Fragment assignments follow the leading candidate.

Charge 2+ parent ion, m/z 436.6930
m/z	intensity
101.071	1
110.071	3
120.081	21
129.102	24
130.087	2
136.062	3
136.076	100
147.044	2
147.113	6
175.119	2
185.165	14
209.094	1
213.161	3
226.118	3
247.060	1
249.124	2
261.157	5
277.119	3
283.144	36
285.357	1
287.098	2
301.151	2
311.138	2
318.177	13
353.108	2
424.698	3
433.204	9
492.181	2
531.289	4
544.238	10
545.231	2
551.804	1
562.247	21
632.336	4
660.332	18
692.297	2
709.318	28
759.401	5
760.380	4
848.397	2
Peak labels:
ion	m/z
y1 +K	147.11
y2 +N	261.16
y3 +G	318.18
y4 +D	433.20
y5 +E	562.25
y6 +F	709.32
b2 +YF	311.14
y1-H2O	129.10
y1-NH3	130.09
y3-NH3	301.15
y5-H2O	544.24
y6-NH3	692.30
a2	283.14
int. FE-CO	249.12
int. FE	277.12
int. DGN	287.10
Imm-F	120.08
Imm-Y	136.08
Likeliest peptide: YFEDGNK (99%)
PTMs: none
Chemical formula: C39H53N9O14
Calculated monoisotopic mass: 871.3712 Da
Mass error: +0.3 ppm
Share of listed intensity explained: 77%
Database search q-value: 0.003
Protein match: Secretory-abundant heat soluble protein 33020 (SAHS 33020, P0CU39)
Location: 114-120
Measured neutral mass: 871.371 Da
Order not shown by the fragments: none

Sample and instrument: The study's record names Ramazzottius varieornatus and Hypsibius exemplaris. Sample conditions: material: storage cells; treatment: starved 48 h. Protease for the digest: trypsin. These are HCD spectra acquired on Orbitrap Exploris 480.